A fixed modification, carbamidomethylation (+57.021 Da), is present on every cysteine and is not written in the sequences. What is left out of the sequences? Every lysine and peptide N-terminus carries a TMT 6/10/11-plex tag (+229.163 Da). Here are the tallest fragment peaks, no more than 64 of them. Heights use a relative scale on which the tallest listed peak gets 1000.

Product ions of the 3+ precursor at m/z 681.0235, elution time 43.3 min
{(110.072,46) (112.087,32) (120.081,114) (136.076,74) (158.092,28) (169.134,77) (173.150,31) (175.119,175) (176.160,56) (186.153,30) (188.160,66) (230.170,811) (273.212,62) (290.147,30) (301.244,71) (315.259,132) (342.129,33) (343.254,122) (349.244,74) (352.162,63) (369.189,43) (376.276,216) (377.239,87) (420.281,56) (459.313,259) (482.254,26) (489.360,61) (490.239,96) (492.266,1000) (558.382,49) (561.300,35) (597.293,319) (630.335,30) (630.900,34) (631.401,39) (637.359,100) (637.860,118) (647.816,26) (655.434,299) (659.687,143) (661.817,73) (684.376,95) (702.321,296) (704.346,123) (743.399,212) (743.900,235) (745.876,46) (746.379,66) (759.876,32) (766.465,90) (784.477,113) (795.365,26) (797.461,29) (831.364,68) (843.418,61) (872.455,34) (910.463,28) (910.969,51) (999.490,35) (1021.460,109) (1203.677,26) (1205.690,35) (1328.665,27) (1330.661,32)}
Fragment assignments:
112.087: imm R-NH3
120.081: imm F
230.170: cleaved tag
342.129: DEP internal
349.244: a1
369.189: PDR internal
376.276: y1
377.239: b1
459.313: y2-CH4SO
482.254: y6 2+
490.239: DRFA internal
492.266: b2
558.382: y3-CH4SO
597.293: b8 2+
655.434: y4-CH4SO
659.687: p-CH4SO 3+
661.817: b9 2+
702.321: PDRFAD internal
704.346: b4
759.876: b11 2+
784.477: y5-CH4SO
843.418: b5-NH3
Proposed peptide: FDPDRFADEPVM(ox)K
Confidence in the match: 99%
Could also be: nothing close
Formula: C86[13C]8H143N19[15N]2O27S; Calculated mass: 2040.0392 Da; Precursor error: +4.6 ppm; Matched intensity: 60%

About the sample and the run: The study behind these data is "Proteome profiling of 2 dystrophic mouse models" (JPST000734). The sample derives from Mus musculus. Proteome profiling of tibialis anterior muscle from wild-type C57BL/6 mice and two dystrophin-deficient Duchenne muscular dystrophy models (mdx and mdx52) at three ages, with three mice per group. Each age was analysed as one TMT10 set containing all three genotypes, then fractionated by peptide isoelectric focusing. Experimental condition: strain: C57BL/6 background; material: tibialis anterior muscle; health: mixed: healthy and Duchenne muscular dystrophy models; time: 80 weeks of age; multiplexed genotypes: wild type, mdx, mdx52 (3 mice each); fraction: IEF fraction 29. The protease here was trypsin. Fragmentation was carried out by HCD, with Q Exactive as the instrument.